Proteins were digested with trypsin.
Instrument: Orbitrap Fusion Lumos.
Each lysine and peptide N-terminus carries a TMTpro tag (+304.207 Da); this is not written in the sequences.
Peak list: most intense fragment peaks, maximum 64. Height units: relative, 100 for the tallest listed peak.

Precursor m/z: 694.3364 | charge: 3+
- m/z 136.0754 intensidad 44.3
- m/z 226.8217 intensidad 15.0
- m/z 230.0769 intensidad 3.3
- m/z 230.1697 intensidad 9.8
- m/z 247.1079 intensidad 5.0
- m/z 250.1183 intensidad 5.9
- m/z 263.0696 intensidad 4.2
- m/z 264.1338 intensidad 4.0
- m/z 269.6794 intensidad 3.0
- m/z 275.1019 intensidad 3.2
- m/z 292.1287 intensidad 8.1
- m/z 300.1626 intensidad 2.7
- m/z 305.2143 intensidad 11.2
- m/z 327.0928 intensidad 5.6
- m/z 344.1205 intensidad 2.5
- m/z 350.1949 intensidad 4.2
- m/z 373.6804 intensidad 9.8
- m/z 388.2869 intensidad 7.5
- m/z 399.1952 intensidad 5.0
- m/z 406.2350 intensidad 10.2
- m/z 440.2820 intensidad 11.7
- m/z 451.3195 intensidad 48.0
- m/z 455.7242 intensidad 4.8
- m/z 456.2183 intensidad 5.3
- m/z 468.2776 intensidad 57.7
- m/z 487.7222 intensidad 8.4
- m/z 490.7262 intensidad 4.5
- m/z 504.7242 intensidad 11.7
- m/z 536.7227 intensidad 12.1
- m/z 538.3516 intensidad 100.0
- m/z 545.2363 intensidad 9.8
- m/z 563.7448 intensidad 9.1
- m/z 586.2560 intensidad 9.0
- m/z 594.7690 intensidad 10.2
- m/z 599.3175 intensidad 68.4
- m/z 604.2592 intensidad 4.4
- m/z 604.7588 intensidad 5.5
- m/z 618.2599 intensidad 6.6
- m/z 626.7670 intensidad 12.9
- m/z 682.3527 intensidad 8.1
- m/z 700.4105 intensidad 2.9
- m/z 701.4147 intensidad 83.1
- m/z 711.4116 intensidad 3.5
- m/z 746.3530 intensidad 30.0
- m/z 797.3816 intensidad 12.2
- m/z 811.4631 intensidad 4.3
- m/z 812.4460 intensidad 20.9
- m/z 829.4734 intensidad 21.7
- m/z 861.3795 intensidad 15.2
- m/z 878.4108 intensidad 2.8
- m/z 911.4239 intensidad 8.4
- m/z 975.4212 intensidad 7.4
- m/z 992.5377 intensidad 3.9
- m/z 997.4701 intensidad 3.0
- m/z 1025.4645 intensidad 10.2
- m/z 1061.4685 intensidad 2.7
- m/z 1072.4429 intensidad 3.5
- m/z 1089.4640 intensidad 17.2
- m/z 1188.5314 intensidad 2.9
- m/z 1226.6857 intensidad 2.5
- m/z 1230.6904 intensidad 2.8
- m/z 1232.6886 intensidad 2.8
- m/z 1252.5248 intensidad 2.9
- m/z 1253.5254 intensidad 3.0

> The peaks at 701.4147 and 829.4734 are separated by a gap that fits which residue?
A gap of 128.0587 fits glutamine (Q), residue mass 128.0586.

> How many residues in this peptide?
The peptide is 11 residues long.

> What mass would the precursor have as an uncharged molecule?
The m/z less the proton mass (1.00728), all multiplied by 3, is 2079.987 Da.

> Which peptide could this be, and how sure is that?
YMM[+15.9949]DNNYQYSK, 99%

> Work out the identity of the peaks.
451.3195 y1
538.3516 y2
269.6794 y2 2+
701.4147 y3
829.4734 y4
992.5377 y5
468.2776 b1
599.3175 b2
746.3530 b3
861.3795 b4
975.4212 b5
1089.4640 b6
1252.5248 b7
811.4631 y4-H2O
812.4460 y4-NH3
406.2350 y4-H2O 2+
682.3527 b3-CH4SO
797.3816 b4-CH4SO
911.4239 b5-CH4SO
1025.4645 b6-CH4SO
1072.4429 b6-NH3
1188.5314 b7-CH4SO
440.2820 a1
1061.4685 a6
230.0769 internal DN
263.0696 internal M[+15.9949]D
264.1338 internal YQ-CO
292.1287 internal YQ
344.1205 internal DNN
136.0754 imm(Y)
305.2143 cleaved tag
1253.5254 b7 M+1

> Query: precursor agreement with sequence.
From the calculated m/z, 694.3370, an error of -0.8 ppm follows.

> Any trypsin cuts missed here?
It has none.